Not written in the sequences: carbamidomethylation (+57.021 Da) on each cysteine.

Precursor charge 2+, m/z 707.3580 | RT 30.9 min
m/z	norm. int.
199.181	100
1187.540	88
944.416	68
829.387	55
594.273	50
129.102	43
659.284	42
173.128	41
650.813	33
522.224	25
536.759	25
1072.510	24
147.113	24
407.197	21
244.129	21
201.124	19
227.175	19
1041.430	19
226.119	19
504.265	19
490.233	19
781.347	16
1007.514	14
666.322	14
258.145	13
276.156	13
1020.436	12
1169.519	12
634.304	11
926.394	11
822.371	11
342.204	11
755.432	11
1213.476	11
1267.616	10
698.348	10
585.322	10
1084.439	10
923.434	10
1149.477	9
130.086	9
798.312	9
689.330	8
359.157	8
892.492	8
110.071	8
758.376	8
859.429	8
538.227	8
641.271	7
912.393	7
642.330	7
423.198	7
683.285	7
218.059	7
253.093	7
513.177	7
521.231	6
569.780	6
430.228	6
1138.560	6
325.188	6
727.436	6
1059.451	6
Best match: LIDKDGIHDMEK
Chance of being right: 0.99
Mods: none
Elemental formula: C60H100N16O21S
Calculated monoisotopic mass: 1412.6970 Da
Precursor error: +3.2 ppm
Matched intensity: 72%
Bonds covered: 10 of 11
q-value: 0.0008
Protein match: Proteasome subunit beta (psmb2, Q6DHI9)
Residues: 182-193
Measured neutral mass: 1412.701 Da
Peak labels: 110.071 H immonium, 129.102 y(1)-H2O, 130.086 y(1)-NH3, 147.113 y(1), 199.181 a(2), 227.175 b(2), 244.129 int DK, 253.093 int HD, 258.145 y(2)-H2O, 276.156 y(2), 342.204 b(3), 359.157 int DKD, 407.197 y(3), 423.198 int DGIH, 504.265 b(9)++, 513.177 int HDME, 522.224 y(4), 536.759 y(9)++, 569.780 b(10)++, 585.322 b(5), 594.273 y(10)++, 634.304 b(11)++, 641.271 y(5)-H2O, 650.813 y(11)++, 659.284 y(5), 698.348 precursor-H2O++, 727.436 a(7), 755.432 b(7), 829.387 y(7), 892.492 b(8), 944.416 y(8), 1007.514 b(9), 1072.510 y(9), 1138.560 b(10), 1169.519 y(10)-H2O, 1187.540 y(10)

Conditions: The sample under study is from Danio rerio. Sample conditions: material: gut; genotype: wild type. Cleaved with trypsin. Precursors were fragmented using HCD; instrument: Orbitrap Exploris 480.